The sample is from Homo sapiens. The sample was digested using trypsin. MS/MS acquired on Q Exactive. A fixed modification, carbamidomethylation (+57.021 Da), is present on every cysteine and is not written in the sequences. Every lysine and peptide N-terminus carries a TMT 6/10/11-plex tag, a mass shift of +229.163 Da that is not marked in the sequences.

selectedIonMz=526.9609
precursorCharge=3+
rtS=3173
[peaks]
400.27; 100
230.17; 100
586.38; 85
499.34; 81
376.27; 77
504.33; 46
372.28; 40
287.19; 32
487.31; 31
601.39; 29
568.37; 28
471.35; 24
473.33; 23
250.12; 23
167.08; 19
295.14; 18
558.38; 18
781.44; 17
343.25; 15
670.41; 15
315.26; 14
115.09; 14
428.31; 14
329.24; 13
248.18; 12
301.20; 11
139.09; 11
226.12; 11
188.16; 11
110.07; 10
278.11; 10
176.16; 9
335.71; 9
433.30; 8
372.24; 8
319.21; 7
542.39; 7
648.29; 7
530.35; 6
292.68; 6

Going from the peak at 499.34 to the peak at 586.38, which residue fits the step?
The observed gap, 87.04, agrees with the residue mass of serine (S), 87.03.

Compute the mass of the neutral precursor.
1577.861 Da. Working: subtract the proton mass 1.00728 from the m/z, then multiply by 3.

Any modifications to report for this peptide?
Modified: yes (phosphorylation on S7).

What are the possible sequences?
GLVSPQS[+79.9663]PQK, 0.99

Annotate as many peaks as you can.
400.27 (b2), 230.17 (intact tag), 586.38 (b4), 499.34 (b3), 376.27 (y1), 504.33 (y2), 372.28 (a2), 287.19 (b1), 487.31 (y2-NH3), 601.39 (y3), 568.37 (b4-H2O), 471.35 (a3), 558.38 (a4), 670.41 (y4-H3PO4), 301.20 (y3++), 226.12 (internal PQ), 335.71 (y4-H3PO4++), 292.68 (y3-NH3++)

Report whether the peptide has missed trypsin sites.
Count: 0.